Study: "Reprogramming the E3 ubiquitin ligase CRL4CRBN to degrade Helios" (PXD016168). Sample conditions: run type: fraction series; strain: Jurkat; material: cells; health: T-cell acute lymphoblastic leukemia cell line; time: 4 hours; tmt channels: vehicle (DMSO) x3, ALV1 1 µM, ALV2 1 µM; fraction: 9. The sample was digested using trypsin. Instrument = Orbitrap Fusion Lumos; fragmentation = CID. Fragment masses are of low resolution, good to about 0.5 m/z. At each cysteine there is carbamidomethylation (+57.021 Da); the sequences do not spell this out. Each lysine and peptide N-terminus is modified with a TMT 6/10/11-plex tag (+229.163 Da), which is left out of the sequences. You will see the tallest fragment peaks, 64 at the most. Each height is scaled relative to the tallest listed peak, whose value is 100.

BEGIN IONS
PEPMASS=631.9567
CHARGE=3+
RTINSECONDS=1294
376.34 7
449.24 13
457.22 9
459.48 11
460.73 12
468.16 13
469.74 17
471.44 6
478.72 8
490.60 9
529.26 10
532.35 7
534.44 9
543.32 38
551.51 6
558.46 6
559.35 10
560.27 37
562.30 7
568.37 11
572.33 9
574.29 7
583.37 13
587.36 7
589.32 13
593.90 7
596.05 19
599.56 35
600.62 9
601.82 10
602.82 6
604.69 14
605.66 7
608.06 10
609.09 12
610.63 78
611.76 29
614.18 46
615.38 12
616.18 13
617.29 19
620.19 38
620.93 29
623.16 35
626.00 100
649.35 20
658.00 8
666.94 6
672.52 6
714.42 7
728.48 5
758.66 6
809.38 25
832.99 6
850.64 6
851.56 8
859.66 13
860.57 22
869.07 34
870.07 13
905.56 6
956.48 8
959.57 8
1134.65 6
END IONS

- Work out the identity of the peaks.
  449.24 -> y3 | 460.73 -> b7-H2O^2+ | 469.74 -> b7^2+ or y7-H2O^2+ | 478.72 -> y7^2+ | 534.44 -> b8-H2O^2+ | 543.32 -> b8^2+ | 562.30 -> y4 | 583.37 -> b3 | 623.16 -> b9^2+ | 626.00 -> precursor-H2O^3+ | 649.35 -> y5 | 658.00 -> b10-H2O^2+ | 666.94 -> b10^2+ | 714.42 -> b11-H2O^2+ | 809.38 -> y6 | 851.56 -> b13-H2O^2+ | 860.57 -> b13^2+ | 956.48 -> y7

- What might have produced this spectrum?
  HSEGPSNFCSICNR
Assignment confidence: 0.99

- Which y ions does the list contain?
  y3, y4, y5, y6 and y7.

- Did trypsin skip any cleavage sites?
  There are none.